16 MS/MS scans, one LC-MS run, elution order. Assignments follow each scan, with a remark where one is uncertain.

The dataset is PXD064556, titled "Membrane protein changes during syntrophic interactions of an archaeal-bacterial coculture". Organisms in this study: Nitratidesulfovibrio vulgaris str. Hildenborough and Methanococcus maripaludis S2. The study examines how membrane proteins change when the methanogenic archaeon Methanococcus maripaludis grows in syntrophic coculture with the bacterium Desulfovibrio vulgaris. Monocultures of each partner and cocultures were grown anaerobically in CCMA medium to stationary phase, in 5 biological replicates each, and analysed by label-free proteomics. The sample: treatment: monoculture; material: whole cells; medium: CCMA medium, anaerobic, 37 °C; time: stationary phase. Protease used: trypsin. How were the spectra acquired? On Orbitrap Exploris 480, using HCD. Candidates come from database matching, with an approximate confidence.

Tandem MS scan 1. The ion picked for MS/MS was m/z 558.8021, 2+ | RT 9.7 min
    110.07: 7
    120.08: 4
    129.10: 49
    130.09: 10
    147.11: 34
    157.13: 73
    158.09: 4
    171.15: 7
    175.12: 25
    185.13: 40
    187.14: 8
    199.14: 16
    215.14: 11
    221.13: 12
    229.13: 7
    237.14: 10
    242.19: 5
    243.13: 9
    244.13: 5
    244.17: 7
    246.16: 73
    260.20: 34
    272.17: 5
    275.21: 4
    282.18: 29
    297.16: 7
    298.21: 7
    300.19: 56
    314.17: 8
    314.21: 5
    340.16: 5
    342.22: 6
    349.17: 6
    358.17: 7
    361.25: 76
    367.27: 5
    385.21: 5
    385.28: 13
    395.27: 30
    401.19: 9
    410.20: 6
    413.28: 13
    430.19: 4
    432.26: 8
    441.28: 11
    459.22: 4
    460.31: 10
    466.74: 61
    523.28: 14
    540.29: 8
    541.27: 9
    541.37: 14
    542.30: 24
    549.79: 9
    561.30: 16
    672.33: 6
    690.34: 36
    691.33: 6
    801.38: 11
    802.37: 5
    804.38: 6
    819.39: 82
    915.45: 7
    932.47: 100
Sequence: AIIEEEREK
Reliability: 99%
Mass error: +6.6 ppm
Bond coverage: 7 of 8
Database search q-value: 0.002
Protein: Uncharacterized protein (MMP0664, Q6LZG4)
Precursor neutral mass: 1115.590 Da
Order not fixed by the main ion series: R7-E8
Fragment ions:
147.11	y1
432.26	y3
561.30	y4
690.34	y5
819.39	y6
410.20	y6++
932.47	y7
466.74	y7++
523.28	y8++
185.13	b2
298.21	b3
129.10	y1-H2O
130.09	y1-NH3
672.33	y5-H2O
401.19	y6-H2O++
915.45	y7-NH3
157.13	a2
215.14	IE-CO internal
243.13	IE internal

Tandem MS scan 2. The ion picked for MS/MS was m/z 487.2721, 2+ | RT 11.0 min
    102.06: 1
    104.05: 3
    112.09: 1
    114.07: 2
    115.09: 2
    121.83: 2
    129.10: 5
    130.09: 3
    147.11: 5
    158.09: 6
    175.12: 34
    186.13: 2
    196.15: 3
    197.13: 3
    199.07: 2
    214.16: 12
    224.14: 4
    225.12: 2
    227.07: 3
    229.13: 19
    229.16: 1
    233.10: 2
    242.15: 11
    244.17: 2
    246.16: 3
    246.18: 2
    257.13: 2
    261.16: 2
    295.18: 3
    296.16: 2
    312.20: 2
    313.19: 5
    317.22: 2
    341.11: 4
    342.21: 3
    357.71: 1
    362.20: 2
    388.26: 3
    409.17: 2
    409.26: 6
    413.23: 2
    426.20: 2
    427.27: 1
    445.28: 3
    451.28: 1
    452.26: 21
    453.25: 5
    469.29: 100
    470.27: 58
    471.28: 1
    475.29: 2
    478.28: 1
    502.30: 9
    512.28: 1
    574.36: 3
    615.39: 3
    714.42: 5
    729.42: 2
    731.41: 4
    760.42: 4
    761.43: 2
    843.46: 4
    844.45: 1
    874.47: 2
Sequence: VNGEVIGASK
Reliability: 90%
Mass error: +5.8 ppm
Bond coverage: 6 of 9
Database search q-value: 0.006
Protein: Uncharacterized protein (MMP0375, Q6M096)
Precursor neutral mass: 972.530 Da
Order not fixed by the main ion series: G3-E4, G7-S9
Fragment ions:
147.11	y1
362.20	y4
475.29	y5
574.36	y6
760.42	y8
874.47	y9
129.10	y1-H2O
130.09	y1-NH3
186.13	a2
102.06	imm E
Likely co-fragmented peptide: EDNINAAVK/2 at m/z 487.25, with y2 246.18, y3 317.22, y4 388.26, y5 502.30, y6 615.39, y7 729.42, y8 844.45

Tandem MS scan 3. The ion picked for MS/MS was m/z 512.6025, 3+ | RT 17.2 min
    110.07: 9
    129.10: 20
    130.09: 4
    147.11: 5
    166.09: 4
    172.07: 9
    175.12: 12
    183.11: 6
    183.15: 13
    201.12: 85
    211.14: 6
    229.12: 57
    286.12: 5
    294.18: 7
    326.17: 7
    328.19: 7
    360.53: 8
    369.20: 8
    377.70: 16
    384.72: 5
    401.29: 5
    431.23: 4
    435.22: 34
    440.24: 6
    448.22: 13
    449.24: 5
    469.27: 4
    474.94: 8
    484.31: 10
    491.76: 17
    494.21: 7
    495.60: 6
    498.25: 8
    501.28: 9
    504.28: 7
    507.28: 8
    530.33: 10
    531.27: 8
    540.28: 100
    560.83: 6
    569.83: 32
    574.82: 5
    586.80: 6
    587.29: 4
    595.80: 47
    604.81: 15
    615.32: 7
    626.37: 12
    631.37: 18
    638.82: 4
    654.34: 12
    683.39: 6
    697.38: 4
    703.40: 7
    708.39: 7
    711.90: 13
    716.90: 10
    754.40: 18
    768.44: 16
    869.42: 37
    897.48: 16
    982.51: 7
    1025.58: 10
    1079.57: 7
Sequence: no reliable match
Precursor neutral mass: 1534.786 Da

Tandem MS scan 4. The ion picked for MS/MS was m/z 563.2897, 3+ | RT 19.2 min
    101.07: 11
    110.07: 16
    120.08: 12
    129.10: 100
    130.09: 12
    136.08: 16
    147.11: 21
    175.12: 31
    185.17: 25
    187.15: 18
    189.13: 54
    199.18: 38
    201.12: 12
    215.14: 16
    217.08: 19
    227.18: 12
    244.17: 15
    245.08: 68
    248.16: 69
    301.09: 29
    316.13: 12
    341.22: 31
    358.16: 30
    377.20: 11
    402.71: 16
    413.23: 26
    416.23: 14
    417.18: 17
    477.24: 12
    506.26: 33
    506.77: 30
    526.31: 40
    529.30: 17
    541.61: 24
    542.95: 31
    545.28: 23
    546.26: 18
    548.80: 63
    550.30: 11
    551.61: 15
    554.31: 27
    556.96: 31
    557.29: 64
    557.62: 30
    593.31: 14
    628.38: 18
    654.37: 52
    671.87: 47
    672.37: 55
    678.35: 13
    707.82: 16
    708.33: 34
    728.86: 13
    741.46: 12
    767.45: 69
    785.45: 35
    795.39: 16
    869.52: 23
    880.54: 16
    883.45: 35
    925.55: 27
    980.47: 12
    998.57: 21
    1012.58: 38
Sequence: none found
Precursor neutral mass: 1686.847 Da

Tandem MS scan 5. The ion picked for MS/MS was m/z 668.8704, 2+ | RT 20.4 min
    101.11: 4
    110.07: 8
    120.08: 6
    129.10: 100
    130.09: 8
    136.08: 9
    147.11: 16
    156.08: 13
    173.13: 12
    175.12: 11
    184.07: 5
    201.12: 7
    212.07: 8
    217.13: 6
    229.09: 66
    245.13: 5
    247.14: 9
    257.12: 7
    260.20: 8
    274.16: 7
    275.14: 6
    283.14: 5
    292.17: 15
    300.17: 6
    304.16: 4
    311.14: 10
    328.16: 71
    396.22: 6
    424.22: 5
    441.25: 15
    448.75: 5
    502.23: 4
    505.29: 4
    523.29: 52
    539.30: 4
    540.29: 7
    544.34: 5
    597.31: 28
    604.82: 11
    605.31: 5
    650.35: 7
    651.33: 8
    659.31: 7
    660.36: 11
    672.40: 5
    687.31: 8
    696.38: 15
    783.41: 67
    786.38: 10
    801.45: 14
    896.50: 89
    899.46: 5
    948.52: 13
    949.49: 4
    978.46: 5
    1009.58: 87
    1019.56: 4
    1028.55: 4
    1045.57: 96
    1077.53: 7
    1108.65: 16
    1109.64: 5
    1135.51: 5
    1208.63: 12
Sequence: NNVILSVGHVER
Reliability: 99%
Mass error: +0.3 ppm
Bond coverage: 9 of 11
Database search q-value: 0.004
Protein: UDP-N-acetylglucosamine 3-dehydrogenase (MMP0352, Q6M0B9)
Precursor neutral mass: 1335.726 Da
Order not fixed by the main ion series: H9-V10
Fragment ions:
175.12	y1
304.16	y2
540.29	y4
597.31	y5
696.38	y6
783.41	y7
896.50	y8
448.75	y8++
1009.58	y9
505.29	y9++
1108.65	y10
229.09	b2
328.16	b3
441.25	b4
212.07	b2-NH3
311.14	b3-NH3
424.22	b4-NH3
300.17	a3
660.36	prec-NH3++
173.13	LS-CO internal
201.12	LS internal
110.07	imm H
Likely co-fragmented peptide: KYPFEQGQVLK/2 at m/z 668.87, with y1 147.11, y2 260.20, b2 292.17, y6 672.40, y7 801.45, y8 948.52, y9 1045.57, b9 1077.53, y10 1208.63

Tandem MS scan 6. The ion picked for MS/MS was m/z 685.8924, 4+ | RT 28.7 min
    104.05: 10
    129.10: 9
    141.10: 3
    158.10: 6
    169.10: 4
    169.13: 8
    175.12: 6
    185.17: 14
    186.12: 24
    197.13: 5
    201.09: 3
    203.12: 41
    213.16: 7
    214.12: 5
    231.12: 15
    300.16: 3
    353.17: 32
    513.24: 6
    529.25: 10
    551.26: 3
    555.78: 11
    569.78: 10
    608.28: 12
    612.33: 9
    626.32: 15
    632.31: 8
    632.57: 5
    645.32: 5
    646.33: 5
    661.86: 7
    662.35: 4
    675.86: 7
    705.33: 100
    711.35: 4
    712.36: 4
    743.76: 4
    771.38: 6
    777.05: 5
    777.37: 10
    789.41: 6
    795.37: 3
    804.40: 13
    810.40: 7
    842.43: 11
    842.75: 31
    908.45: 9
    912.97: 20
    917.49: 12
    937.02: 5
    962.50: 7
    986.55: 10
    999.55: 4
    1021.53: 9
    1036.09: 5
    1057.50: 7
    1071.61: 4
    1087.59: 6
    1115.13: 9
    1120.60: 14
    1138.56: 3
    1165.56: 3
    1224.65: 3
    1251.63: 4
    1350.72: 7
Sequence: unidentified
Precursor neutral mass: 2739.540 Da

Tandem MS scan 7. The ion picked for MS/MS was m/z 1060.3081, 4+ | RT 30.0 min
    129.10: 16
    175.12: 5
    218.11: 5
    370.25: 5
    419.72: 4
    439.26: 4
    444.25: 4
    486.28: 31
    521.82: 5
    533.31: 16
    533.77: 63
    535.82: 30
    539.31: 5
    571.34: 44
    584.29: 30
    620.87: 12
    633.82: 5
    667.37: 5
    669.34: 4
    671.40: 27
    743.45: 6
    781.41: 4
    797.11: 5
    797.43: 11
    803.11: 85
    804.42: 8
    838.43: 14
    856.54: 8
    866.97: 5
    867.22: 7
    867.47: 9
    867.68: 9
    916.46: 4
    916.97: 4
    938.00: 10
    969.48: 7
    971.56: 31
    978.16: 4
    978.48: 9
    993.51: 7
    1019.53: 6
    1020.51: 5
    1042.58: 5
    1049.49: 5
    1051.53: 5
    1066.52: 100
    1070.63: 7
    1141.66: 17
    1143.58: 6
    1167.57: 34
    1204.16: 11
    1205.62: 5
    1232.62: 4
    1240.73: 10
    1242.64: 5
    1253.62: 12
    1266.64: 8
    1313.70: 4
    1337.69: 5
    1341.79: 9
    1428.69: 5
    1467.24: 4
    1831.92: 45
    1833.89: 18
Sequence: LSISVGEVSIGRPK[Acetyl]QELDEPMGPTPKPSVTDLRSWDFK
Reliability: 40%
Runners-up: LSISVGEVSIGRPKQELDEPMGPTPK[Acetyl]PSVTDLRSWDFK (20%)
Precursor neutral mass: 4237.203 Da
Fragment ions (top candidate):
838.43	y6
419.72	y6++
1066.52	y8
533.77	y8++
1167.57	y9
584.29	y9++
1266.64	y10
633.82	y10++
1042.58	b11
129.10	y1-H2O
1049.49	y8-NH3
781.41	y13-NH3++

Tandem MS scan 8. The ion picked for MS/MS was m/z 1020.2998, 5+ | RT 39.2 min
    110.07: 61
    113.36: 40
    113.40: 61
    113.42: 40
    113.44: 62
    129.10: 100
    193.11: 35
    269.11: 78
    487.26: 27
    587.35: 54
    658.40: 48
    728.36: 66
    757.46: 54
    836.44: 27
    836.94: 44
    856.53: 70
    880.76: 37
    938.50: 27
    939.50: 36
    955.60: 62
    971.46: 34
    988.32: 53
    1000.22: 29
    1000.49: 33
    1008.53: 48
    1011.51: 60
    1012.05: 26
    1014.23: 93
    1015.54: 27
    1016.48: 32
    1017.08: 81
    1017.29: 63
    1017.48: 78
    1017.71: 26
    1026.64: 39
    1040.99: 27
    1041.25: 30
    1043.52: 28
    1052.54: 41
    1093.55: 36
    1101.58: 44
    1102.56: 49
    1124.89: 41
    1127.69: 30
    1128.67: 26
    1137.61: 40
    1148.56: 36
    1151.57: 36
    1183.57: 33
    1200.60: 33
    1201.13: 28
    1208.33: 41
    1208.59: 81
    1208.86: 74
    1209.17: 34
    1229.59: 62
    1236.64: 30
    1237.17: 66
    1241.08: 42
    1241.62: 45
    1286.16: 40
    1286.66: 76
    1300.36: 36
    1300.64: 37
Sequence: no reliable match
Precursor neutral mass: 5096.463 Da

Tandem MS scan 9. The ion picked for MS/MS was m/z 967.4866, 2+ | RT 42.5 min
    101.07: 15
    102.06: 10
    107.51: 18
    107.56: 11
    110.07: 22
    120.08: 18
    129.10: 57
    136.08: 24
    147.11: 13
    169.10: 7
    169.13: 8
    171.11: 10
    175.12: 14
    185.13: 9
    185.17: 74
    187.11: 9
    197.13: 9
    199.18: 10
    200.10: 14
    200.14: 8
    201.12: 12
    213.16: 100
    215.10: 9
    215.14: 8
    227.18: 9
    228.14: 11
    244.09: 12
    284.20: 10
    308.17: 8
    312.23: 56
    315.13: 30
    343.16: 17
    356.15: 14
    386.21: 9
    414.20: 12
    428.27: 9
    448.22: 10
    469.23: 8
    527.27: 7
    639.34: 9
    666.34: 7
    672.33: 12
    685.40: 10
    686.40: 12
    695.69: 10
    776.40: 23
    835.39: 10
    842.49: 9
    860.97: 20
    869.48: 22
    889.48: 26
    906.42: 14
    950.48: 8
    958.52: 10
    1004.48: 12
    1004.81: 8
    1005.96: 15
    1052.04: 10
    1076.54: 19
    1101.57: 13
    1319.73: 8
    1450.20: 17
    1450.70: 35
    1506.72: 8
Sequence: none found
Precursor neutral mass: 1932.959 Da

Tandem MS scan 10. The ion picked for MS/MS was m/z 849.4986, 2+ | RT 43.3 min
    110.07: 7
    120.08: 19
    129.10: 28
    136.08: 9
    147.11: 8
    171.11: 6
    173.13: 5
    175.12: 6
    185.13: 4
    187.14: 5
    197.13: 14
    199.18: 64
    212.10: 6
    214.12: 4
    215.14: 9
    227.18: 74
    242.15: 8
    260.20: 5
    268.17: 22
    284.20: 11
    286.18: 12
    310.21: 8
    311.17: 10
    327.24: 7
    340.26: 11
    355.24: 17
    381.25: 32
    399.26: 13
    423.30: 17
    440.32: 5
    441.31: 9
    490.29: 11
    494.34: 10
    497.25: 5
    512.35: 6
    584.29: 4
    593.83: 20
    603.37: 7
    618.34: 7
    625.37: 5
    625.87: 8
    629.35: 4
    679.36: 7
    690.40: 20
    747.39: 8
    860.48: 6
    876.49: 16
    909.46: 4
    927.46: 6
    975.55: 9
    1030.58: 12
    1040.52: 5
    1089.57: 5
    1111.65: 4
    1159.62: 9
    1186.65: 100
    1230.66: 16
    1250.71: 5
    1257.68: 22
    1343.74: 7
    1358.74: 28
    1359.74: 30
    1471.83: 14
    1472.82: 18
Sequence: IIITAPNVWSITELK
Reliability: 99%
Mass error: +3.7 ppm
Bond coverage: 11 of 14
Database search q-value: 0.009
Protein: Methyltransferase domain-containing protein (MMP1085, Q6LYA6)
Precursor neutral mass: 1696.983 Da
Order not fixed by the main ion series: P6-N7, T12-E13
Fragment ions:
147.11	y1
260.20	y2
490.29	y4
603.37	y5
690.40	y6
876.49	y7
975.55	y8
1186.65	y10
593.83	y10++
1257.68	y11
629.35	y11++
1358.74	y12
1471.83	y13
227.18	b2
340.26	b3
441.31	b4
512.35	b5
129.10	y1-H2O
423.30	b4-H2O
494.34	b5-H2O
199.18	a2
187.14	IT-CO internal
197.13	IT-H2O internal
212.10	PN internal
214.12	NV internal
215.14	IT internal
268.17	ITA-H2O internal
286.18	ITA internal
311.17	PNV internal
399.26	IITA internal
497.25	PNVW internal
584.29	PNVWS internal
1359.74	y12 isotope
Likely co-fragmented peptide: IGLAIAEGLIESGVEVK/2 at m/z 849.49, with b2 171.11, b3 284.20, b4 355.24, y6 618.34, y7 747.39, y8 860.48, y10 1030.58, y11 1159.62, y12 1230.66, y13 1343.74

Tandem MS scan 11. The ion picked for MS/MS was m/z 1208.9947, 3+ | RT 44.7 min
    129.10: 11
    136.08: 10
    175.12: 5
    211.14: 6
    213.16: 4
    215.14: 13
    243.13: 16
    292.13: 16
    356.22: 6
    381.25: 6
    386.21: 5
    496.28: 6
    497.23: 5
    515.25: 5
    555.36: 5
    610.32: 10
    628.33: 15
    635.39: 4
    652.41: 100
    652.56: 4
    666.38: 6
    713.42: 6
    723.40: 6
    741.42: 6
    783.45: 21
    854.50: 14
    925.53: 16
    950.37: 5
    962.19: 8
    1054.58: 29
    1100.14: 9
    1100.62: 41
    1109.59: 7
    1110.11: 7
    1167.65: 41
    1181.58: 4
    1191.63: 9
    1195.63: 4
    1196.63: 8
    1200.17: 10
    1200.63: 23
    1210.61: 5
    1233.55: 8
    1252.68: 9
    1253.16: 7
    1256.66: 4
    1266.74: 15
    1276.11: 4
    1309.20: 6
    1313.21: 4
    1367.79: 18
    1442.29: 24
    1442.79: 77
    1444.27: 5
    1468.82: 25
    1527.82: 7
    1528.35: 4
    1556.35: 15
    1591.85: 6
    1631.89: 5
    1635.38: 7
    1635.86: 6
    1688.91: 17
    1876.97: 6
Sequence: unknown
Precursor neutral mass: 3623.962 Da

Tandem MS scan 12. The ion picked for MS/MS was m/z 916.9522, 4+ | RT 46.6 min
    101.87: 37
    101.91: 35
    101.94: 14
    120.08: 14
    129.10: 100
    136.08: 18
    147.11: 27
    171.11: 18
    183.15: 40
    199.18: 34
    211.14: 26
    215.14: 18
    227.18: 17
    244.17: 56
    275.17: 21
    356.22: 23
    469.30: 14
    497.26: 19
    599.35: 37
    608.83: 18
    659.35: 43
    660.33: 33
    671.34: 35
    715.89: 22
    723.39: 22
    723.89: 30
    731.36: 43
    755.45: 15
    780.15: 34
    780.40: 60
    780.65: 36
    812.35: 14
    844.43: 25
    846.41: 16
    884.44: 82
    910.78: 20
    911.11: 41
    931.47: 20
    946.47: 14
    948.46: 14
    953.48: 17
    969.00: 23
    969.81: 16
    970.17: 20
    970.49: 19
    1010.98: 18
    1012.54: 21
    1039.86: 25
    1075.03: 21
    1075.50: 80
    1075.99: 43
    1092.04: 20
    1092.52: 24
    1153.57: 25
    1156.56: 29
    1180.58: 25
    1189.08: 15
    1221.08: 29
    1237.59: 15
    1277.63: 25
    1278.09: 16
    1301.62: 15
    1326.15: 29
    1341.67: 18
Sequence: unknown
Precursor neutral mass: 3663.780 Da

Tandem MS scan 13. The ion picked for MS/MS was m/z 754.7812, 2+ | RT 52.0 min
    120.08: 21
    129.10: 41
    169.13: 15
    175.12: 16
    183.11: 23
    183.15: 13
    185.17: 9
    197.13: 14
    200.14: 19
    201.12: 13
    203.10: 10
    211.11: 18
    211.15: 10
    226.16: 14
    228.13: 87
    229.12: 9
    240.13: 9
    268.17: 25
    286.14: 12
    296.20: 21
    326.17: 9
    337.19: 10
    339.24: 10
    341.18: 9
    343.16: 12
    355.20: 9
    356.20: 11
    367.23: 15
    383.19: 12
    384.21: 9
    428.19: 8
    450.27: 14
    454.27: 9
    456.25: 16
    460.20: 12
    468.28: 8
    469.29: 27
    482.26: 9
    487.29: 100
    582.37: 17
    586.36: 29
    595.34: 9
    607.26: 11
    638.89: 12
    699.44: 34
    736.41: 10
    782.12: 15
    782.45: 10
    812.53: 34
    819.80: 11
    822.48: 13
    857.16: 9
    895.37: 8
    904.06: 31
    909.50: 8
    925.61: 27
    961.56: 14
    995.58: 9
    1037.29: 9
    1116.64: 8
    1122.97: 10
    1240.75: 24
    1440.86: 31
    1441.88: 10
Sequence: unassigned
Precursor neutral mass: 1507.548 Da

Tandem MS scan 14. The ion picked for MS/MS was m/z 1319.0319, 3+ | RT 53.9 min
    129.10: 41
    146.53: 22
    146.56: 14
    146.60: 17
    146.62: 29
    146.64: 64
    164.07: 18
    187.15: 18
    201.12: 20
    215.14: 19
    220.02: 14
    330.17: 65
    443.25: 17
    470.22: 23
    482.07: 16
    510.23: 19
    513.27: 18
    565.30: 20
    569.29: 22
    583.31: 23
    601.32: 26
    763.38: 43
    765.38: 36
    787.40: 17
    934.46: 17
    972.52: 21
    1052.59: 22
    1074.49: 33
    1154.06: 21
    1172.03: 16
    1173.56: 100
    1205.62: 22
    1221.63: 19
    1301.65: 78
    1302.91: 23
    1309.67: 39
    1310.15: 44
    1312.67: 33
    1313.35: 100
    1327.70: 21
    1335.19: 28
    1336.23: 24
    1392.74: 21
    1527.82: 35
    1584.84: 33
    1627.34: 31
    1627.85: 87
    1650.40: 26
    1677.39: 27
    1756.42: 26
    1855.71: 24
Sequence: unidentified
Precursor neutral mass: 3954.074 Da

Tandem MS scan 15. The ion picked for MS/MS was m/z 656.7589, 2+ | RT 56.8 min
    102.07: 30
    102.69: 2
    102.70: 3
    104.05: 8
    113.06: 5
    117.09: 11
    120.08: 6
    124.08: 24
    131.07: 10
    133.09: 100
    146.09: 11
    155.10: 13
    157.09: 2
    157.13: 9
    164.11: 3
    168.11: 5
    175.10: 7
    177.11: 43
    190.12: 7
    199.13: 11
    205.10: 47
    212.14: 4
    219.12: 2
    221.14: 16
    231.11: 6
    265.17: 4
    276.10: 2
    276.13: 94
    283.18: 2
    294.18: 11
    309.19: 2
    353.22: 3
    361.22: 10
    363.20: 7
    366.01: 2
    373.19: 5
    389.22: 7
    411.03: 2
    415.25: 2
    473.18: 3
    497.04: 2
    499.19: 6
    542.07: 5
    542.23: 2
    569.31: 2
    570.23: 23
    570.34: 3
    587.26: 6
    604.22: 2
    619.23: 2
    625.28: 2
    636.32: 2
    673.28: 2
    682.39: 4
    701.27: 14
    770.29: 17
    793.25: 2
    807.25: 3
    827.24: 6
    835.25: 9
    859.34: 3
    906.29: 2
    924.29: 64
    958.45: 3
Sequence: no confident match
Precursor neutral mass: 1311.503 Da

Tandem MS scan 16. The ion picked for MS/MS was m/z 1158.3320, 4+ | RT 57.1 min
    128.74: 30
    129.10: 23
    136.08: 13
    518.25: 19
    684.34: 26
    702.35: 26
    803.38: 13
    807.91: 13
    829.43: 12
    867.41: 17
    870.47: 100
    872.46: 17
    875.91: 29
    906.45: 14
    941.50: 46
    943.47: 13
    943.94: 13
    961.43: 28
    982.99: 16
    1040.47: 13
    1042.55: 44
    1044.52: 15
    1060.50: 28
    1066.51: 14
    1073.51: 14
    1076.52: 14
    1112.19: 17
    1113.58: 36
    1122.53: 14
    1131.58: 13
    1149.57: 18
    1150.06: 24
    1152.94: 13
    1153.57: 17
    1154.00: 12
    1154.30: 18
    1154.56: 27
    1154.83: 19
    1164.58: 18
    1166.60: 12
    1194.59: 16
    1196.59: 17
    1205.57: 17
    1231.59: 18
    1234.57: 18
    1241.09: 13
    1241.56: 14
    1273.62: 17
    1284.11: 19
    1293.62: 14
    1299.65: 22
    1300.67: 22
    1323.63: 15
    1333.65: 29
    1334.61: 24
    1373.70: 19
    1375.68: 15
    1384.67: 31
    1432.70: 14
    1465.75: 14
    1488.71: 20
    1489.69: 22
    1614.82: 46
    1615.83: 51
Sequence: unknown
Precursor neutral mass: 4629.299 Da